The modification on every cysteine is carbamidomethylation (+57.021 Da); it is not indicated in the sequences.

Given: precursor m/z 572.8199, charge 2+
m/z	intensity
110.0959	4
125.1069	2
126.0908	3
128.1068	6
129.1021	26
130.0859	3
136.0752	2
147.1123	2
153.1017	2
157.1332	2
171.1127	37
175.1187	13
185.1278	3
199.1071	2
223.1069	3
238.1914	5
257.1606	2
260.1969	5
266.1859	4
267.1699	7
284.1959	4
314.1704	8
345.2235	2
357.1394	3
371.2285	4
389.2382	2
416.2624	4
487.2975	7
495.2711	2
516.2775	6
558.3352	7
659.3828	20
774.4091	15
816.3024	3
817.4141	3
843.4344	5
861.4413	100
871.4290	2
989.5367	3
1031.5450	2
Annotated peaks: y1 (175.1187), y3 (345.2235), y4 (416.2624), y5 (487.2975), y6 (558.3352), y7 (659.3828), y8 (774.4091), y9 (861.4413), y10 (989.5367), y10²⁺ (495.2711), b2 (284.1959), b3 (371.2285), y2-NH3 (257.1606), y9-H2O (843.4344), b2-H2O (266.1859), b2-NH3 (267.1699), a1 (128.1068), int AV (171.1127)
Sequences that fit:
* (+42.01)-LKSDTAAAAVR: 99%
Mods: acetylation on the N-terminus | Calculated monoisotopic mass: 1143.6248 Da | Cleavages seen: 9 of 10 | Protein: Ubiquitin-like modifier-activating enzyme 1 (UBA1, P22314) | Taxon: Homo sapiens

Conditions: The material is from Homo sapiens. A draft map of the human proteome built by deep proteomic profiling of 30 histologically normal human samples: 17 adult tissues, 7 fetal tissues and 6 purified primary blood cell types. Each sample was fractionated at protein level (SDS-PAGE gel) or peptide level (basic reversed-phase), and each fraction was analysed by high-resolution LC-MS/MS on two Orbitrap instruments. Conditions of this sample: clinical group: histologically normal; time: adult; material: ovary; extract: SDS-PAGE gel protein fractionation; method: gel fractionation, LTQ Orbitrap Elite; fraction: 08. Proteolytic enzyme: trypsin. Fragmentation: HCD.